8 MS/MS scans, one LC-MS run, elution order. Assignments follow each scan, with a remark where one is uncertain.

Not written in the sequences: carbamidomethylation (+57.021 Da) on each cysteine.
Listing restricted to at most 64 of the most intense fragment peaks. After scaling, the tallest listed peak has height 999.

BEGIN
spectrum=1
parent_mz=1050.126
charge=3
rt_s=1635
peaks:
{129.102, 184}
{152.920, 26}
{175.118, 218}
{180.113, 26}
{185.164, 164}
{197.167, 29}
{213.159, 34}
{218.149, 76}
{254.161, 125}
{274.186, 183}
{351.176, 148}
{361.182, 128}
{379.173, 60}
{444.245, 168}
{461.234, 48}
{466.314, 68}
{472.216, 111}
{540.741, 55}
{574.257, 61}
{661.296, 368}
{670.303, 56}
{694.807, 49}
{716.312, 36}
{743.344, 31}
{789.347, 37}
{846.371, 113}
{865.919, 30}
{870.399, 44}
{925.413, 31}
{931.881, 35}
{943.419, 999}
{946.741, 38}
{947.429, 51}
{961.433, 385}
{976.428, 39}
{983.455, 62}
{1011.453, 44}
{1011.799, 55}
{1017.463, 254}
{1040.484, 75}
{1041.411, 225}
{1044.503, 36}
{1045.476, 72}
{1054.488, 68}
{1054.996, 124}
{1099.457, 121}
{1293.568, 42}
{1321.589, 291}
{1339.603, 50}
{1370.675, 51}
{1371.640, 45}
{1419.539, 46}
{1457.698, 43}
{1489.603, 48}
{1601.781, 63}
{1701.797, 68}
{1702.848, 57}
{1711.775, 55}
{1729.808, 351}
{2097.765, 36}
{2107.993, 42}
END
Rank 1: LVPRPGSGSSSGSSNSGSQPGSHPGSQSGS[Phospho]GER
Est. probability: 55%
Other possibilities: LVPRPGSGSSSGSSNSGSQPGSHPGSQS[Phospho]GSGER [30%]
The doubt is over which residue is modified.
Marked peaks for the first candidate: 175.118 y(1); 361.182 y(3); 1041.411 y(10); 213.159 b(2); 466.314 b(4); 1370.675 b(15); 1457.698 b(16); 1729.808 b(19); 2107.993 b(23); 1054.488 b(23) 2+; 574.257 y(6)-H3PO4; 789.347 y(8)-H3PO4; 846.371 y(9)-H3PO4; 943.419 y(10)-H3PO4; 472.216 y(10)-H3PO4 2+; 540.741 y(11)-H3PO4 2+; 1321.589 y(14)-H3PO4; 661.296 y(14)-H3PO4 2+; 1711.775 b(19)-H2O; 1045.476 b(23)-H2O 2+; 185.164 a(2); 1017.463 prec-H3PO4 3+; 254.161 internal PR; 379.173 internal PGSH; 1054.996 b(23) 2+ M+1

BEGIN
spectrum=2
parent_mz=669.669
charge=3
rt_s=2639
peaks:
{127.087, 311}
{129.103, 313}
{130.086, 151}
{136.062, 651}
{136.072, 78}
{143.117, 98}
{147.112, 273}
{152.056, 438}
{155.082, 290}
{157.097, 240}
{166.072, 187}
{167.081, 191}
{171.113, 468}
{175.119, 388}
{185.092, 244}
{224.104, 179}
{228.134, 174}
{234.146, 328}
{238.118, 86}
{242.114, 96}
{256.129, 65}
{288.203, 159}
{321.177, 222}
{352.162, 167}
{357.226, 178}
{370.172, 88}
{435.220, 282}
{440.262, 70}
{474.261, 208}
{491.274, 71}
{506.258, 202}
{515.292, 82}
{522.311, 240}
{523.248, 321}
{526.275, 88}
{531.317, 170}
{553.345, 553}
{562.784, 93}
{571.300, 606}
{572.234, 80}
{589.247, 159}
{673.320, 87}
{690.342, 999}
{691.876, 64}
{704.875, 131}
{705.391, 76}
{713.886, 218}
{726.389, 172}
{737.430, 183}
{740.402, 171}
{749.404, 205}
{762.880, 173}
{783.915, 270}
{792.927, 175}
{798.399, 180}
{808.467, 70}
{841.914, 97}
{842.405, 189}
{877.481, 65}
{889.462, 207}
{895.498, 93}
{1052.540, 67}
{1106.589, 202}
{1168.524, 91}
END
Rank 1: LGGPSASLRPLTS[Phospho]PSANSSK
Est. probability: 85%
Other possibilities: LGGPSASLRPLT[Phospho]SPSANSSK [15%]
The doubt is over which residue is modified.
Bonds covered: 12 of 19; Species: Mus musculus
Marked peaks for the first candidate: 147.112 y(1); 234.146 y(2); 321.177 y(3); 435.220 y(4); 506.258 y(5); 690.342 y(7); 1168.524 y(11); 762.880 y(14) 2+; 798.399 y(15) 2+; 841.914 y(16) 2+; 171.113 b(2); 228.134 b(3); 129.103 y(1)-H2O; 130.086 y(1)-NH3; 673.320 y(7)-NH3; 713.886 y(14)-H3PO4 2+; 749.404 y(15)-H3PO4 2+; 792.927 y(16)-H3PO4 2+; 143.117 a(2); 224.104 internal GPS-H2O; 238.118 internal PSA-H2O; 242.114 internal GPS; 256.129 internal PSA; 357.226 internal SLR; 370.172 internal PSAN

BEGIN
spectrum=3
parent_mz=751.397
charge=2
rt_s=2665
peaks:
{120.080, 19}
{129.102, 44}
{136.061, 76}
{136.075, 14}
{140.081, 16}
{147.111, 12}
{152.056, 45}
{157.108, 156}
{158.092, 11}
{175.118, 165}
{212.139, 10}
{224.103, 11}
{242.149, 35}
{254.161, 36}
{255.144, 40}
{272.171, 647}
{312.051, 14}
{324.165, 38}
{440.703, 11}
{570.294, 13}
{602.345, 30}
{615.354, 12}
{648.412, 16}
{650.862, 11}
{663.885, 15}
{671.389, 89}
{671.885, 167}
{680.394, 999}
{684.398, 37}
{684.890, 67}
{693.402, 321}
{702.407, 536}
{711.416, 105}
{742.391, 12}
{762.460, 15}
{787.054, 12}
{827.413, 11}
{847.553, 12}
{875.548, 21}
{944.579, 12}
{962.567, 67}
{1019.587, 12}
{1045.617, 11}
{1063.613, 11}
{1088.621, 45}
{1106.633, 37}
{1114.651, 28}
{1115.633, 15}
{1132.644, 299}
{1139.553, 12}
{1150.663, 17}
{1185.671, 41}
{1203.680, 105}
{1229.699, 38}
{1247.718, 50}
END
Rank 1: RPPVVVNLSTS[Phospho]PR
Est. probability: 98%
Other possibilities: none close
Bonds covered: 8 of 12; Species: Mus musculus
Marked peaks: 175.118 y(1); 272.171 y(2); 254.161 b(2); 648.412 b(6); 762.460 b(7); 875.548 b(8); 962.567 b(9); 1063.613 b(10); 157.108 y(1)-H2O; 158.092 y(1)-NH3; 255.144 y(2)-NH3; 1150.663 y(11)-H3PO4; 1247.718 y(12)-H3PO4; 944.579 b(9)-H2O; 1045.617 b(10)-H2O; 1132.644 b(11)-H3PO4; 1229.699 b(12)-H3PO4; 615.354 b(12)-H3PO4 2+; 847.553 a(8); 702.407 prec-H3PO4 2+; 742.391 prec-H2O 2+

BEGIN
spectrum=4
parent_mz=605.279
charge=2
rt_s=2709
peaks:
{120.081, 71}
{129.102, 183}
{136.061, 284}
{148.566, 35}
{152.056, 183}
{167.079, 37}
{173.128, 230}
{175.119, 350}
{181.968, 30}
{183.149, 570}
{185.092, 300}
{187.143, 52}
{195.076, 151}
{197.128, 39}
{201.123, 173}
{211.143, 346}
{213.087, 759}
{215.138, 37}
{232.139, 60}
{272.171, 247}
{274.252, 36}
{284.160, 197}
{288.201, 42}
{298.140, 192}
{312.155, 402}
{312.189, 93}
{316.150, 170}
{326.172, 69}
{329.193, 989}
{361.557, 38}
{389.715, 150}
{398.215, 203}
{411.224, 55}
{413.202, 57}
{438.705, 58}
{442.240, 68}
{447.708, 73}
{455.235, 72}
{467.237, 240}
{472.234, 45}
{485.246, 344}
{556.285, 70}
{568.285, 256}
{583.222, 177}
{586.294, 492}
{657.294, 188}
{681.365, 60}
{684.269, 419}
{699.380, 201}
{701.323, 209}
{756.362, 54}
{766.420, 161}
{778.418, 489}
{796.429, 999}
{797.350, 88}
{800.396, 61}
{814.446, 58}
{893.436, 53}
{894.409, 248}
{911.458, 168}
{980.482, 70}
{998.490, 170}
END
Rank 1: ISDPLTSS[Phospho]PGR
Est. probability: 98%
Other possibilities: none close
Bonds covered: 8 of 10; Species: Mus musculus
Marked peaks: 175.119 y(1); 232.139 y(2); 329.193 y(3); 583.222 y(5); 684.269 y(6); 797.350 y(7); 894.409 y(8); 447.708 y(8) 2+; 201.123 b(2); 316.150 b(3); 413.202 b(4); 398.215 y(4)-H3PO4; 485.246 y(5)-H3PO4; 586.294 y(6)-H3PO4; 699.380 y(7)-H3PO4; 796.429 y(8)-H3PO4; 438.705 y(8)-H2O 2+; 911.458 y(9)-H3PO4; 998.490 y(10)-H3PO4; 298.140 b(3)-H2O; 173.128 a(2); 556.285 prec-H3PO4 2+; 183.149 internal PL-CO; 185.092 internal DP-CO; 187.143 internal LT-CO; 197.128 internal LT-H2O; 211.143 internal PL; 213.087 internal DP; 215.138 internal LT; 312.189 internal PLT; 326.172 internal DPL

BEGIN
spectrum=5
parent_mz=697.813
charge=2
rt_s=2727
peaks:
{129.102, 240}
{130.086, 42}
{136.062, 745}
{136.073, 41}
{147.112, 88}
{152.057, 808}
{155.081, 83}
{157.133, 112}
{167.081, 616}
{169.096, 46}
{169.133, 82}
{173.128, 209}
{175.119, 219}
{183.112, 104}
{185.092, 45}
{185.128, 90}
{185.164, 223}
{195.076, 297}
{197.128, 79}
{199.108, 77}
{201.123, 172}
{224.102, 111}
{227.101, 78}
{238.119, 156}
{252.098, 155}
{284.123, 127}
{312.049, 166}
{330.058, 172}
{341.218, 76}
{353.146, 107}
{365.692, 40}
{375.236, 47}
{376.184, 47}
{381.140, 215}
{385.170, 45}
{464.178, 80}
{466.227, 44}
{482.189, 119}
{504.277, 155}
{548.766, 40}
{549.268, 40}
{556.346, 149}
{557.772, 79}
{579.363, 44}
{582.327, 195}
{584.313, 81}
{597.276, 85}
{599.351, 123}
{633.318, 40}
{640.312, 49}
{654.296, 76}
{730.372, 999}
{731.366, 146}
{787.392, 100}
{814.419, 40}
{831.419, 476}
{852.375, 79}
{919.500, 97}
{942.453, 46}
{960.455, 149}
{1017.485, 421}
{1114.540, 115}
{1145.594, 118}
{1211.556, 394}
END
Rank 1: LS[Phospho]PGETPEESLR
Est. probability: 99%
Other possibilities: none close
Bonds covered: 9 of 11; Species: Mus musculus
Marked peaks: 175.119 y(1); 375.236 y(3); 504.277 y(4); 633.318 y(5); 730.372 y(6); 365.692 y(6) 2+; 831.419 y(7); 960.455 y(8); 1017.485 y(9); 1114.540 y(10); 557.772 y(10) 2+; 942.453 y(8)-H2O; 548.766 y(10)-H2O 2+; 183.112 b(2)-H3PO4; 466.227 b(5)-H3PO4; 284.123 internal PGE; 385.170 internal PGET; 549.268 y(10)-H2O 2+ M+1

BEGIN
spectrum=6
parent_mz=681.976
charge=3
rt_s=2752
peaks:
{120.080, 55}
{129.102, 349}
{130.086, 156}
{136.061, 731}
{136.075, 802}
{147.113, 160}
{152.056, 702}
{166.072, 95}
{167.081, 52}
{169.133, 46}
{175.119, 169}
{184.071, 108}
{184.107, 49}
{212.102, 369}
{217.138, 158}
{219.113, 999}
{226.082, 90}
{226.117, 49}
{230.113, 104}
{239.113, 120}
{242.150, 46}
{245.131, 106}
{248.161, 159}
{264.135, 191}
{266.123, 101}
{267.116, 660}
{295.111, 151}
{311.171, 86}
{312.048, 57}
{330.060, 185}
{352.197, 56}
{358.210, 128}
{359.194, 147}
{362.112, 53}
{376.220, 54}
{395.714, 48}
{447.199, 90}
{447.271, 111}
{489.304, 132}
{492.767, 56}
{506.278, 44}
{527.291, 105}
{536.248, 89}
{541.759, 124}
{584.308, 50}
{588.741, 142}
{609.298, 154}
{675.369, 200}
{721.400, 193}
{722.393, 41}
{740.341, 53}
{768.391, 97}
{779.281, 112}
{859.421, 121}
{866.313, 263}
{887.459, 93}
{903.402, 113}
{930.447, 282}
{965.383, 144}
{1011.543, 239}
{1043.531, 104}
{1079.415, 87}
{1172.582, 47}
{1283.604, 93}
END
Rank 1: YMLTHQELAS[Phospho]DGEIQTK
Est. probability: 99%
Other possibilities: none close
Bonds covered: 7 of 16; Species: Mus musculus
Marked peaks: 147.113 y(1); 248.161 y(2); 376.220 y(3); 489.304 y(4); 675.369 y(6); 295.111 b(2); 903.402 b(7); 129.102 y(1)-H2O; 130.086 y(1)-NH3; 358.210 y(3)-H2O; 359.194 y(3)-NH3; 859.421 y(8)-H3PO4; 930.447 y(9)-H3PO4; 1043.531 y(10)-H3PO4; 1172.582 y(11)-H3PO4; 267.116 a(2); 352.197 internal LTH; 136.075 Y immonium

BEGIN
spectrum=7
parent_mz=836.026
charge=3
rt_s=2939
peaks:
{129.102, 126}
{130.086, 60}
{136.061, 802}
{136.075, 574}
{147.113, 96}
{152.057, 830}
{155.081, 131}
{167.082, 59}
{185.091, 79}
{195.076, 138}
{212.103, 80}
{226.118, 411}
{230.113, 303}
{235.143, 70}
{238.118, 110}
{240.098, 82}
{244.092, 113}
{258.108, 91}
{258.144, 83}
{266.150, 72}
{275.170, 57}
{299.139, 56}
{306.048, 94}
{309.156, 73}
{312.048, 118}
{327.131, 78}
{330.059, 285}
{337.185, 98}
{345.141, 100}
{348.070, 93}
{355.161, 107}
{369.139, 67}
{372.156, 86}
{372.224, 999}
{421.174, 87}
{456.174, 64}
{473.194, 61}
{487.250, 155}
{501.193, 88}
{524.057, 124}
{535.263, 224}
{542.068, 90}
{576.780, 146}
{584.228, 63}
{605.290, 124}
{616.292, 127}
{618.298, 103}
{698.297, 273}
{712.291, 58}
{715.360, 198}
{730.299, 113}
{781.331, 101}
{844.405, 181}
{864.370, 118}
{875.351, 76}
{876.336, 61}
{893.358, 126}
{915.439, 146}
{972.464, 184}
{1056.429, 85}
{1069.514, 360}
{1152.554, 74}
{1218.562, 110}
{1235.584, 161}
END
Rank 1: TQDQQEYYVTT[Phospho]PGAEVEDPQK
Est. probability: 95%
Other possibilities: none close
Bonds covered: 16 of 20; Species: Mus musculus
Marked peaks: 147.113 y(1); 275.170 y(2); 372.224 y(3); 487.250 y(4); 616.292 y(5); 715.360 y(6); 844.405 y(7); 915.439 y(8); 972.464 y(9); 1069.514 y(10); 535.263 y(10) 2+; 230.113 b(2); 345.141 b(3); 473.194 b(4); 730.299 b(6); 893.358 b(7); 1056.429 b(8); 129.102 y(1)-H2O; 130.086 y(1)-NH3; 258.144 y(2)-NH3; 1152.554 y(11)-H3PO4; 576.780 y(11)-H3PO4 2+; 212.103 b(2)-H2O; 327.131 b(3)-H2O; 456.174 b(4)-NH3; 584.228 b(5)-NH3; 712.291 b(6)-H2O; 875.351 b(7)-H2O; 876.336 b(7)-NH3; 155.081 internal PG; 226.118 internal PQ; 240.098 internal QE-H2O; 244.092 internal QD; 258.108 internal QE; 355.161 internal PGAE; 421.174 internal QEY; 501.193 internal DQQE; 136.075 Y immonium

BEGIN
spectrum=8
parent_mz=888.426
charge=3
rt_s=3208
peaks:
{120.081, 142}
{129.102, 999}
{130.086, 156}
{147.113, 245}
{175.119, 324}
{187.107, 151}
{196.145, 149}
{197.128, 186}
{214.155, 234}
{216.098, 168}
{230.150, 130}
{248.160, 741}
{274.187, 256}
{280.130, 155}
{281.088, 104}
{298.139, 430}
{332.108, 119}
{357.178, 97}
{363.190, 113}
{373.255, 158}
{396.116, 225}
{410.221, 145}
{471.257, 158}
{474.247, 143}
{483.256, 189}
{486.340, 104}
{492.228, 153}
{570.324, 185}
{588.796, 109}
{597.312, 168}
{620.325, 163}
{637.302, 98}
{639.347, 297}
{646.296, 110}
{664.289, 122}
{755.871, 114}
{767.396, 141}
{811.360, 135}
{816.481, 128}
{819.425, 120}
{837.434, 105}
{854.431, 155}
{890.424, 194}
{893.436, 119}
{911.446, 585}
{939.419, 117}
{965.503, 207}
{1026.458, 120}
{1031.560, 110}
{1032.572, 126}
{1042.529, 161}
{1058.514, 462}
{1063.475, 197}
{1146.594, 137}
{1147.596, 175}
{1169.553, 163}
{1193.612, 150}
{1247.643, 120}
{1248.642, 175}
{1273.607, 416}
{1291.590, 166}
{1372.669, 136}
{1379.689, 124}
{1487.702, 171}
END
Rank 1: KLGGDVS[Phospho]PTQIDVSQFGSFKEDTK
Est. probability: 98%
Other possibilities: none close
Bonds covered: 15 of 23; Species: Mus musculus
Marked peaks: 147.113 y(1); 248.160 y(2); 363.190 y(3); 492.228 y(4); 620.325 y(5); 767.396 y(6); 854.431 y(7); 911.446 y(8); 1058.514 y(9); 1273.607 y(11); 637.302 y(11) 2+; 1372.669 y(12); 1487.702 y(13); 471.257 b(5); 570.324 b(6); 1063.475 b(10); 1291.590 b(12); 646.296 b(12) 2+; 129.102 y(1)-H2O; 130.086 y(1)-NH3; 230.150 y(2)-H2O; 893.436 y(8)-H2O; 1169.553 y(10)-NH3; 639.347 b(7)-H3PO4; 965.503 b(10)-H3PO4; 483.256 b(10)-H3PO4 2+; 1193.612 b(12)-H3PO4; 597.312 b(12)-H3PO4 2+; 187.107 internal VS; 216.098 internal SQ; 357.178 internal QID; 120.081 F immonium

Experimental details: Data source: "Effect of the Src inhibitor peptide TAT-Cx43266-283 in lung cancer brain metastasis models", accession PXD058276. The sample analysed here came from Mus musculus. Sample details: extract: phosphopeptides (titanium dioxide enrichment). For digestion, trypsin was used. Analysis was carried out on Q Exactive.